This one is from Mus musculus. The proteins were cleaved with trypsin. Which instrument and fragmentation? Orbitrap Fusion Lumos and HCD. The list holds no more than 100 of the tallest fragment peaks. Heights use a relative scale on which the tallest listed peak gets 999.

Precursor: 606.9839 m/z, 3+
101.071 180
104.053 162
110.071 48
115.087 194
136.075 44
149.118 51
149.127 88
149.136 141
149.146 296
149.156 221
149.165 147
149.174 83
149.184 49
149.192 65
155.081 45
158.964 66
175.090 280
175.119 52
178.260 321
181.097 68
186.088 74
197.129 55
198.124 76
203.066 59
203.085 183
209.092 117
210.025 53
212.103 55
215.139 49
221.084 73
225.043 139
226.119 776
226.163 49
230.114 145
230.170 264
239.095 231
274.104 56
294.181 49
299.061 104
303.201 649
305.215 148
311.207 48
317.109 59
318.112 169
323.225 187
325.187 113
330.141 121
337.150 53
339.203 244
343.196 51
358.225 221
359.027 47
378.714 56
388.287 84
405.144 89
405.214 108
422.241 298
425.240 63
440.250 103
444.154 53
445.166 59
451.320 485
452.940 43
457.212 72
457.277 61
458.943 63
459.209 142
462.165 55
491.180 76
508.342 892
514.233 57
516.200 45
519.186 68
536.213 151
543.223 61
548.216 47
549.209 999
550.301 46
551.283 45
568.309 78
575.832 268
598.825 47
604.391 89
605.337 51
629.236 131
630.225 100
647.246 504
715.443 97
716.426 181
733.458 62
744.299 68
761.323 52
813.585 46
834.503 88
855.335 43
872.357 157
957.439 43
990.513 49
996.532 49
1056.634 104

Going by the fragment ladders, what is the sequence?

Since the precursor at m/z 606.9839 has charge 3+, its neutral mass is 1817.930 Da.

y ions in order from the C-terminus, measured from water plus a proton (19.018):
y1 451.320: +432.302 = K(+304.21)
y2 508.342: +57.022 = G
y4 733.458: +225.116 = a gap that may be P + Q (this step gives no order)
y5 834.503: +101.045 = T
From the last y ion to the whole peptide (MH+): 984.43 = unidentified residues

Start at 1.007 (a proton) and follow the b series from the N-terminus:
b2 203.085: +202.078 = a gap that may be A + M, or D + S, or T + T (this step gives no order)
b3 318.112: +115.027 = D
b4 405.144: +87.032 = S
b5 462.165: +57.021 = G
b6 519.186: +57.021 = G
b7 647.246: +128.060 = Q
b8 744.299: +97.053 = P
b9 872.357: +128.058 = Q

Across the two ladders, b 872.357 to the complement of y 834.503: 113.08 = L/I

These steps get as far as (202.078 Da)DSGGQPQLT(225.116 Da)GK[TMTpro], leaving the gaps open. L is written for L/I.

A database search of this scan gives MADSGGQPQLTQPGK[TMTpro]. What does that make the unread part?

- MA: calculated 202.078, observed 202.078
- QP: calculated 225.111, observed 225.116
Its calculated mass is 1817.927 Da, and the precursor gives 1817.930.

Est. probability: 99%
Labelled peaks: {"imm(Q)": 101.07, "imm(M)": 104.05, "a2+": 175.09, "b2+": 203.09, "y1++": 226.16, "int. ADS": 274.10, "y3++": 303.20, "intact tag": 305.22, "int. DSGG": 317.11, "b3+": 318.11, "int. QLT-H2O": 325.19, "int. SGGQ": 330.14, "int. PQL": 339.20, "int. QLT": 343.20, "b4+": 405.14, "int. PQLT": 440.25, "b5-H2O+": 444.15, "y1+": 451.32, "b5+": 462.17, "y2+": 508.34, "b6+": 519.19, "int. PQLTQ": 568.31, "b7-H2O+": 629.24, "b7-NH3+": 630.23, "b7+": 647.25, "y4-H2O+": 715.44, "y4-NH3+": 716.43, "y4+": 733.46, "b8+": 744.30, "y5+": 834.50, "b9-NH3+": 855.34, "b9+": 872.36}